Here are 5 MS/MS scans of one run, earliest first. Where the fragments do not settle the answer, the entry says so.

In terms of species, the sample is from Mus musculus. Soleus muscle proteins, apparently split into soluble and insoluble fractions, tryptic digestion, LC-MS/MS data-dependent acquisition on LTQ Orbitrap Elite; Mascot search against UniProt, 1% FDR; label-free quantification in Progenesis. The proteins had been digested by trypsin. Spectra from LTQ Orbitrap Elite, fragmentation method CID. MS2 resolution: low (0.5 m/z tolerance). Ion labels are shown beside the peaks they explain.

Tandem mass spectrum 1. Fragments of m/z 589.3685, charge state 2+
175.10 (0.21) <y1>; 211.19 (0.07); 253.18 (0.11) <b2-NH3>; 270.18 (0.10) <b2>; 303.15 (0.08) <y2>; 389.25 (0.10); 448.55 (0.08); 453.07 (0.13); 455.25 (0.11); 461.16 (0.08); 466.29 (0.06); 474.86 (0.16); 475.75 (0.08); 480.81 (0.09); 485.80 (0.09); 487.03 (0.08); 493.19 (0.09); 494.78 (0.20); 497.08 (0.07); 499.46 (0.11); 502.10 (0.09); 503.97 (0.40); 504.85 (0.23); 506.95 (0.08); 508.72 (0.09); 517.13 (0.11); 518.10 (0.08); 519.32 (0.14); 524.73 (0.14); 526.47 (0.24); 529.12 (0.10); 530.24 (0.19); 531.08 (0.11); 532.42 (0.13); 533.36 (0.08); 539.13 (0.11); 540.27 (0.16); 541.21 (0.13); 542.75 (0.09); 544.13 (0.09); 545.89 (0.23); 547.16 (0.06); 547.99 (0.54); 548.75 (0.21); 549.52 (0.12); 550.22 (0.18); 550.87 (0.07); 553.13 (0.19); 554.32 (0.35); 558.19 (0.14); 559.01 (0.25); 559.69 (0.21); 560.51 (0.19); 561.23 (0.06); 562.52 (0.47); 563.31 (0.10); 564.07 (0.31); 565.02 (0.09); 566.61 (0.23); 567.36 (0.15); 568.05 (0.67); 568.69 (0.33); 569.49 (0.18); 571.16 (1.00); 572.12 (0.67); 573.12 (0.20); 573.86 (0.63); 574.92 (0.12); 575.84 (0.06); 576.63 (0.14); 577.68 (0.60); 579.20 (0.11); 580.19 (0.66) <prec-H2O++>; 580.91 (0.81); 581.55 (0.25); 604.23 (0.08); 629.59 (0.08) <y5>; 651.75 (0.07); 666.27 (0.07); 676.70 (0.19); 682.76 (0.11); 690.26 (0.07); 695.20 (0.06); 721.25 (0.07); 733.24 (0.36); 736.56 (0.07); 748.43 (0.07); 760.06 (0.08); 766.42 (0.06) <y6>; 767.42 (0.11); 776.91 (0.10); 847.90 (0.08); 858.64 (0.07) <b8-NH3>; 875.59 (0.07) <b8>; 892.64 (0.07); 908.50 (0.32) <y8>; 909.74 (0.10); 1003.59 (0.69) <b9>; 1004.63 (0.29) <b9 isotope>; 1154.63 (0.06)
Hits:
1. LRAAHNLVKR [very likely]
Chemical formula: C51H92N20O12

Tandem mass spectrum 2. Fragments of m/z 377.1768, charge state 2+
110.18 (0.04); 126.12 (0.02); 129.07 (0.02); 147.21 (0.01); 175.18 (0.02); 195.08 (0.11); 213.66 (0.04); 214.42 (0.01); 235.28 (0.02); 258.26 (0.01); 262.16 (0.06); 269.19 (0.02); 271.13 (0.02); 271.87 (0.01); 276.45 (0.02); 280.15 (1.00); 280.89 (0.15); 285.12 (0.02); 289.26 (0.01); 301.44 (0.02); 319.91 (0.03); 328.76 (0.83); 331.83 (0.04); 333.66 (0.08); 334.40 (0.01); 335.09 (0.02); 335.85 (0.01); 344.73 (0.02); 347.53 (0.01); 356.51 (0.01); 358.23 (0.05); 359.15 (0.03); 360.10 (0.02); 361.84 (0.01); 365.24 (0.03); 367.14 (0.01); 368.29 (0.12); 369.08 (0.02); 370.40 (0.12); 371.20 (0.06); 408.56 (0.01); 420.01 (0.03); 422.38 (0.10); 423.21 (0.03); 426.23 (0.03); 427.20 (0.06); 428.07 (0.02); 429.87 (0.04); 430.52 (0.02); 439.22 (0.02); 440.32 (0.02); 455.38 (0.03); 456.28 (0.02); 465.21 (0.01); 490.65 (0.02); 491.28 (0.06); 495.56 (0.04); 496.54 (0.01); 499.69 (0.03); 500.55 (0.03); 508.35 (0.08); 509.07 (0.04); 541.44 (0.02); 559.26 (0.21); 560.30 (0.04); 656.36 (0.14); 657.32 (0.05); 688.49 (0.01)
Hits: unknown

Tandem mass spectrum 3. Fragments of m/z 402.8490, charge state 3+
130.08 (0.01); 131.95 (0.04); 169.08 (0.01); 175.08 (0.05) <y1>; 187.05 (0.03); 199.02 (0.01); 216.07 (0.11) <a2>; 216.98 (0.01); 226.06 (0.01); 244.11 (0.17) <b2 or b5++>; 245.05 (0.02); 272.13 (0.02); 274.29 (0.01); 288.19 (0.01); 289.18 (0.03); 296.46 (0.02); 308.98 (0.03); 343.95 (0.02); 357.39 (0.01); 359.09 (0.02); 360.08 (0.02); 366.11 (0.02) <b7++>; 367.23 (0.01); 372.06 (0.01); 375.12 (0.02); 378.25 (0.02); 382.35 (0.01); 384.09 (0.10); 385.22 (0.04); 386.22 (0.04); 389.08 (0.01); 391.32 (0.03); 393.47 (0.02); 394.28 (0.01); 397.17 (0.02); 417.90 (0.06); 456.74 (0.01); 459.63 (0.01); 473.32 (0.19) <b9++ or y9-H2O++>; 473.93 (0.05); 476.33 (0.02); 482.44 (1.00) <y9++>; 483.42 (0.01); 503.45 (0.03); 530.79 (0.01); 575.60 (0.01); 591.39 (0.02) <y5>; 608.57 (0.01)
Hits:
1. ENGADEDTISR [very likely]
Chemical formula: C46H75N15O23

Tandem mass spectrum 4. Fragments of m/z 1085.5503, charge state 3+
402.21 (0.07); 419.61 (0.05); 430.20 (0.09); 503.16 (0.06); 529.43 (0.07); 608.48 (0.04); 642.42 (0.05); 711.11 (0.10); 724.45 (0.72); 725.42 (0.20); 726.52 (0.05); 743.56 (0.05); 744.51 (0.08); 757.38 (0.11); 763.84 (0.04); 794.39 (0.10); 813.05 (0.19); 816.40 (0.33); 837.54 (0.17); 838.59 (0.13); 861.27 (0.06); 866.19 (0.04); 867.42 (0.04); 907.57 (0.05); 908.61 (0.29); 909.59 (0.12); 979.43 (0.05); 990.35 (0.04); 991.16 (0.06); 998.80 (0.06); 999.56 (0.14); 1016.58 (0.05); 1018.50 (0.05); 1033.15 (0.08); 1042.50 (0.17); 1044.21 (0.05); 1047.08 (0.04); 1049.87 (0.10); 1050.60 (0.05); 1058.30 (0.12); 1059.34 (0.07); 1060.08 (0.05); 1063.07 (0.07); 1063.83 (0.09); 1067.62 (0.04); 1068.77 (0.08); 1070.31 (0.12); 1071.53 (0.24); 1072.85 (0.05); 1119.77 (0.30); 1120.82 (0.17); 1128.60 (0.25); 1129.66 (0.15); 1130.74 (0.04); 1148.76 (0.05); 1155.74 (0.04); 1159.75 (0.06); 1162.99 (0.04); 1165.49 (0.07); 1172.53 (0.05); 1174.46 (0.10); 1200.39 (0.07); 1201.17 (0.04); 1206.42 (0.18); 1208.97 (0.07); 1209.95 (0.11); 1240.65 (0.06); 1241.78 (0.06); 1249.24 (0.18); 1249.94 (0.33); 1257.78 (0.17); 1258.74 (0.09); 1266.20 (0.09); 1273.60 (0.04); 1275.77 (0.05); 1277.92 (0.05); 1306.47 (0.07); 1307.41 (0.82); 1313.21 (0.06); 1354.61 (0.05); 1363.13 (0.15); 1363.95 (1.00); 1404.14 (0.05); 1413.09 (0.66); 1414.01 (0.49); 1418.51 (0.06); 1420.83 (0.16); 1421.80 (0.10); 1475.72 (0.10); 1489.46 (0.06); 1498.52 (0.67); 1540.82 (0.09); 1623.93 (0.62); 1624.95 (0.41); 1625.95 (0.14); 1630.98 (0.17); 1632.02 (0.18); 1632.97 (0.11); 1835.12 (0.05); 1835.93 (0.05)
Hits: unassigned

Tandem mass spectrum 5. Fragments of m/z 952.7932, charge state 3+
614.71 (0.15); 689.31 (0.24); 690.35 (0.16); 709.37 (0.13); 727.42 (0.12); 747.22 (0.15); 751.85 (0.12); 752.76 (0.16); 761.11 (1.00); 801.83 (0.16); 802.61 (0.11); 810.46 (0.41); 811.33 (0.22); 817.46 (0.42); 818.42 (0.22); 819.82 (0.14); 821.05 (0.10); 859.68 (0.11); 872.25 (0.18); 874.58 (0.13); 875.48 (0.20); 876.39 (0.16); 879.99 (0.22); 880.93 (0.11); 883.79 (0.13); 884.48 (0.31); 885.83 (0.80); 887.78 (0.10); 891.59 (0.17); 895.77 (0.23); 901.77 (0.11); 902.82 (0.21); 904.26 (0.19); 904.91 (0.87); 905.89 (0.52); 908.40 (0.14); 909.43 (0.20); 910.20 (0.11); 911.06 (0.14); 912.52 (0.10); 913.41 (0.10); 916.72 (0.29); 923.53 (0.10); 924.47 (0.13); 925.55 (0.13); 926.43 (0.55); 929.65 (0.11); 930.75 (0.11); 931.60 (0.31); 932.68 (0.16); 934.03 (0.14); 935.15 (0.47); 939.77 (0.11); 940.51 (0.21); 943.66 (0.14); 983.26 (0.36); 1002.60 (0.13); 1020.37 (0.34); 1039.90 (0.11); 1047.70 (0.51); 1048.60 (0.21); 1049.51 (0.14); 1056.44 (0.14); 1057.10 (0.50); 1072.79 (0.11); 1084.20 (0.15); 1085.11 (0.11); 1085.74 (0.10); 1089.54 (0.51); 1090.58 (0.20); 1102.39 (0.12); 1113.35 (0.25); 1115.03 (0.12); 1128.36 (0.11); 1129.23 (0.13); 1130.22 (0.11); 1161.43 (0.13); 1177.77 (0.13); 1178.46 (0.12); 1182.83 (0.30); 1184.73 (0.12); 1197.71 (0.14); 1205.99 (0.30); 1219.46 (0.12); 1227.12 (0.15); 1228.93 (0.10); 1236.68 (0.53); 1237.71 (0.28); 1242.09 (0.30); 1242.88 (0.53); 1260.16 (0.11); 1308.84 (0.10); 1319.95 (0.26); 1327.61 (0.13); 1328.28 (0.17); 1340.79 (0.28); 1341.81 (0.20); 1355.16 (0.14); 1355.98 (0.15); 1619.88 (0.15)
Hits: unassigned